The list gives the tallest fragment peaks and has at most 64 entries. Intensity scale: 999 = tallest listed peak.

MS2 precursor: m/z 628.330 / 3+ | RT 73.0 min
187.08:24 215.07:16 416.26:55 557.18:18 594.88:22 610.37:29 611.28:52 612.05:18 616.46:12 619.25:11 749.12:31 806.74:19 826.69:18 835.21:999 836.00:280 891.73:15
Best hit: TIGDEFIKVFEEEAKK - high
Molecular formula: C86H135N19O28
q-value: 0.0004
Precursor neutral mass: 1881.968 Da
Assignments:
m/z 611.28: y10^2
m/z 749.12: y12^2
m/z 835.21: y14^2
m/z 594.88: y15^3
m/z 187.08: a2

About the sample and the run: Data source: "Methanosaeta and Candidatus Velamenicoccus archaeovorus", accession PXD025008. Recorded for this sample: run type: fraction series; organism: Methanosaeta and Candidatus Velamenicoccus archaeovorus (enrichment culture); material: cells; medium: methanogenic medium with limonene as carbon source; extract: 10 000 S pellet (10kS cells); fraction: gel slice 01. For digestion, trypsin was used. Mass spectrometer: LTQ Orbitrap Velos. Fragmentation method: CID. MS2 resolution: low (0.5 m/z tolerance).